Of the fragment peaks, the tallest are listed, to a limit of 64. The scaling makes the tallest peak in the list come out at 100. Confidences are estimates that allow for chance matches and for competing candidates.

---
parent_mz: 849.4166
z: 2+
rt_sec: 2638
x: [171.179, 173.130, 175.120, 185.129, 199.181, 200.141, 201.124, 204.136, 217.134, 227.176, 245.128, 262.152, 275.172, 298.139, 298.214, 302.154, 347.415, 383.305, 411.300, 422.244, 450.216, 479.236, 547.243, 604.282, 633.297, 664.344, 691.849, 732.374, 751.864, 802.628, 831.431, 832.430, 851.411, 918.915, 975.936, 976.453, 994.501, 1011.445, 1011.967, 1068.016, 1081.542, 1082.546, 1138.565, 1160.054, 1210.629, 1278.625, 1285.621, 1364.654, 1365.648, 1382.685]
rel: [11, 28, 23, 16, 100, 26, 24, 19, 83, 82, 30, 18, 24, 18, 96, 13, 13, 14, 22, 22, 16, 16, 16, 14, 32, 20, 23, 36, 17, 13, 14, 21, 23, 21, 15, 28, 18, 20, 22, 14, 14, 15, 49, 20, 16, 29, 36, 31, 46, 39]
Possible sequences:
#1 DSIPFGSYVFYFAGK - 0.99
Monoisotopic mass: 1696.8137 Da; Mass error: +2.9 ppm; Matched intensity: 31%; Order not shown by the fragments: D1-I3, F10-Y11, G14-K15
Explained peaks:
  1138.565 y10
  1365.648 y12-NH3
  1382.685 y12
  732.374 y6
  1285.621 y11
  1364.654 y12-H2O
  275.172 y3
  691.849 y12^2
  422.244 y4
  204.136 y2
  298.139 b3-H2O
  994.501 y8
  1082.546 y9+i
  831.431 y7
  1081.542 y9
  302.154 PFG internal
Likely also present: LIALLANGEFHSGEQLGETLGMSR, charge 3, m/z 848.44; its peaks: y1 175.120, b2 227.176, y2 262.152, b3 298.214, b4 411.300, y4 450.216, y6 664.344

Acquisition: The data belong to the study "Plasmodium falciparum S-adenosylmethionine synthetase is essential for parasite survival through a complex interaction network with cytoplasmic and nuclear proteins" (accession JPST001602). The peptides come from proteins digested with trypsin. The method of fragmentation was HCD.